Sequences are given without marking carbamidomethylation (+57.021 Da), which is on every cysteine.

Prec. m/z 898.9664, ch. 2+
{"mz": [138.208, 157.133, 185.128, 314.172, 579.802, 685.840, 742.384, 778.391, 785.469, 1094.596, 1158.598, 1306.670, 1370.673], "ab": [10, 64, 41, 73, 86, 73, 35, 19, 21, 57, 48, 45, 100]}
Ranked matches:
1) AIELPDPM(+15.99)ENAGAALIR 90%
Error: +2.5 ppm
Bond coverage: 5 of 16
Residues whose order the peaks leave open: A1-I2, P5-D6, P7-E9, N10-R17
Fragment annotation:
- y8, 785.469
- y11, 1158.598
- y11++, 579.802
- y13, 1370.673
- y13++, 685.840
- y14++, 742.384
- b2, 185.128
- b3, 314.172
- y11-CH4SO, 1094.596
- y13-CH4SO, 1306.670
- a2, 157.133

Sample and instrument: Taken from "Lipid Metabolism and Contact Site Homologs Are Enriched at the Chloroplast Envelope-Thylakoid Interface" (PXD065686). The sample analysed here came from Lathyrus oleraceus. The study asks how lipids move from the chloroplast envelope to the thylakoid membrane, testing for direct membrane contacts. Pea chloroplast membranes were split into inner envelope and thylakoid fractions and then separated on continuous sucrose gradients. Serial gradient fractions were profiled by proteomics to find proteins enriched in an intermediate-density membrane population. Experimental condition: material: chloroplast membrane fraction; extract: sucrose gradient membrane fraction, in-gel tryptic digest. The peptides come from proteins digested with trypsin. The mass spectrometer was Orbitrap Eclipse.